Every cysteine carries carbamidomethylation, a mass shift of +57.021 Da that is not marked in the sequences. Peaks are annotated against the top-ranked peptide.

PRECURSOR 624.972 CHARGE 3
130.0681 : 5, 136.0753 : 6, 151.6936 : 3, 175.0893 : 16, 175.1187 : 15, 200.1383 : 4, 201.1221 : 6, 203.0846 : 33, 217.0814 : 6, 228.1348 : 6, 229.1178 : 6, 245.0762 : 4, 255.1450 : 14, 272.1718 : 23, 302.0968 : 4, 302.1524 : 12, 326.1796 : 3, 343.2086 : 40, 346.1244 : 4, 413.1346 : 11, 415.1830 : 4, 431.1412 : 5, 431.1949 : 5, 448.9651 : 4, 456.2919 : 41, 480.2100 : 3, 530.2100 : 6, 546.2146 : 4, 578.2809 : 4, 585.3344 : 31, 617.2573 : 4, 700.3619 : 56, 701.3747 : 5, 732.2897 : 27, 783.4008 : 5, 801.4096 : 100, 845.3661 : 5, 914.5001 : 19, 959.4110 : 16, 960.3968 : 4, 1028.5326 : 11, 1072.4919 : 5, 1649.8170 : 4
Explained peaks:
y1: 175.1187
y2: 272.1718
y3: 343.2086
y4: 456.2919
y5: 585.3344
y6: 700.3619
y7: 801.4096
y8: 914.5001
y9: 1028.5326
b2: 203.0846
b3: 302.1524
b4: 431.1949
b6: 617.2573
b7: 732.2897
b8: 845.3661
b9: 959.4110
b10: 1072.4919
y2-NH3: 255.1450
y3-NH3: 326.1796
y7-H2O: 783.4008
a2: 175.0893
LN-CO internal: 200.1383
VE-CO internal: 201.1221
TD internal: 217.0814
LN internal: 228.1348
VE internal: 229.1178
ED internal: 245.0762
DAD internal: 302.0968
TDE internal: 346.1244
AVED internal: 415.1830
EDAD internal: 431.1412
Peptide matches: {"MAVEDADLNITDEIAPR": 0.99}
Molecular formula: C78H129N21O30S; Intensity explained: 90%; Bond coverage: 14 of 16; Organism: Bacillus subtilis; Neutral mass: 1871.894 Da; Residues whose order the peaks leave open: M1-A2, D5-A6

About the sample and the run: Species in the dataset: Escherichia coli and Bacillus subtilis subsp. subtilis 6051-HGW. Sample details: strain: ATCC 6051; material: cells; medium: Bacillus minimal medium with glucose; treatment: glucose-2-13C labeling; dose: 0% 13C2 glucose (natural abundance). enzyme=trypsin. Instrument = Q Exactive Plus; fragmentation = HCD.